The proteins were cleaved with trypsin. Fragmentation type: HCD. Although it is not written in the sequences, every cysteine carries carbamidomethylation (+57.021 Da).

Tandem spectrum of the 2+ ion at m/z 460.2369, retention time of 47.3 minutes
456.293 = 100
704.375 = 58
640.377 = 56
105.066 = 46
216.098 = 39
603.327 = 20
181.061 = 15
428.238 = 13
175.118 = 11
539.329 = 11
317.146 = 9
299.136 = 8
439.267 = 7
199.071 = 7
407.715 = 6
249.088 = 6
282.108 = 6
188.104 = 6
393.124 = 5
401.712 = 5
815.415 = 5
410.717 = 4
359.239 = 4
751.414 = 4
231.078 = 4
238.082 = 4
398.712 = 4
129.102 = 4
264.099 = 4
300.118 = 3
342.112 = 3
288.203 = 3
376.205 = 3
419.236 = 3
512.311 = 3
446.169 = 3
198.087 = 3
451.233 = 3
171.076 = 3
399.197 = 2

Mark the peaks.
175.118 [y1+ +R], 288.203 [y2+ +L], 359.239 [y3+ +A], 456.293 [y4+ +P], 603.327 [y5+ +M[Oxidation]], 704.375 [y6+ +T], 216.098 [b2+ +SQ], 317.146 [b3+ +T], 439.267 [y4-NH3+], 539.329 [y5-CH4SO+], 640.377 [y6-CH4SO+], 815.415 [y7-NH3+], 407.715 [y7-H2O++], 198.087 [b2-H2O+], 199.071 [b2-NH3+], 299.136 [b3-H2O+], 300.118 [b3-NH3+], 446.169 [b4-H2O+], 188.104 [a2+], 428.238 [precursor-CH4SO++], 451.233 [precursor-H2O++], 231.078 [internal TM[Oxidation]-H2O], 249.088 [internal TM[Oxidation]]

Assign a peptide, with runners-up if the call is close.
SQTM[Oxidation]PALR (very high, 99%)

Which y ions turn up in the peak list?
y1, y2, y3, y4, y5 and y6.

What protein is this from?
Dedicator of cytokinesis protein 11 (DOCK11, Q5JSL3), residues 1350 to 1357.

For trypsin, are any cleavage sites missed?
None present.